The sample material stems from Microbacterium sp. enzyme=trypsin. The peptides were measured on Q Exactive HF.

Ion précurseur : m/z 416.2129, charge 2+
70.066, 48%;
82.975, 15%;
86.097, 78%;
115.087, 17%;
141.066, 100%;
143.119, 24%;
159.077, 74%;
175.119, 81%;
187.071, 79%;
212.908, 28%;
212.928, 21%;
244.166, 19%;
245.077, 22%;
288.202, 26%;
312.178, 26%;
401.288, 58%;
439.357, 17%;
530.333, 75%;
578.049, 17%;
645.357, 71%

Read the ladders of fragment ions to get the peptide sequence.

Precursor: m/z 416.2129; charge: 2+; neutral mass: 830.411 Da.

y series, read from the C-terminus, starting from water plus a proton (19.018):
y1 175.119: +156.101 = R
y2 288.202: +113.083 = L/I
y3 401.288: +113.086 = L/I
y4 530.333: +129.045 = E
y5 645.357: +115.024 = D
Delta mass, final y ion to intact peptide (MH+): 186.06 = a gap that could be W, or A + D, or E + G

Sequence with mass gaps: <gap 186.06>DELLR. Any L could be I.

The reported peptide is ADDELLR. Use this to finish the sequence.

The gap of 186.06 is AD, calculated 186.064.
Whole peptide: calculated 830.413 Da, measured 830.411.

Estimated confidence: 99%
Peak identities:
| m/z | ion |
|---|---|
| 86.097 | L/I immonium |
| 159.077 | a2 |
| 175.119 | y1 |
| 187.071 | b2 |
| 245.077 | internal-DE |
| 288.202 | y2 |
| 401.288 | y3 |
| 530.333 | y4 |
| 645.357 | y5 |